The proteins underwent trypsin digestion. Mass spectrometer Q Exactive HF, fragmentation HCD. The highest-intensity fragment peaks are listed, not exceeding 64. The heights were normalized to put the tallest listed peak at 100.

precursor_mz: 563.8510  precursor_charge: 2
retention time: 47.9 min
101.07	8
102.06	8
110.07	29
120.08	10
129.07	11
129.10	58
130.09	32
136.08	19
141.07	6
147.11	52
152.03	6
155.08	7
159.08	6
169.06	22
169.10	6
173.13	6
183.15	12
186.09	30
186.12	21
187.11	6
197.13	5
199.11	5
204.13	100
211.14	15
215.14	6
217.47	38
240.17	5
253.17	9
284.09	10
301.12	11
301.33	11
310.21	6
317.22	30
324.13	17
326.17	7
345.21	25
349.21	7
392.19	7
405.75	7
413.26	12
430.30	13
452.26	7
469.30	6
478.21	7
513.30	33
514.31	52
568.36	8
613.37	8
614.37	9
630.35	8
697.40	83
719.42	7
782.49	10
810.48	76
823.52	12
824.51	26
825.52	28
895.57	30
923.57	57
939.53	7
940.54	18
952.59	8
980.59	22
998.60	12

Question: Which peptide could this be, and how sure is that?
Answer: LRQAVELLGK - 0.99

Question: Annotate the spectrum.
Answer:
204.13 y2
697.40 b6
810.48 b7
129.10 y1-H2O
923.57 b8
147.11 y1
130.09 y1-NH3
895.57 a8
317.22 y3
980.59 b9
186.12 y2-H2O
430.30 y4
782.49 a7
253.17 b2-NH3
568.36 b5
101.07 imm. Q
102.06 imm. E
952.59 a9
452.26 b4-NH3
405.75 b7++
349.21 b6++
187.11 y2-NH3

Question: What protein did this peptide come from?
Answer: Gamma-soluble NSF attachment protein (Napg, Q9CWZ7), residues 150 to 159.

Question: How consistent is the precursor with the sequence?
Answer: theoretical_mz=563.8508; error=+0.4 ppm.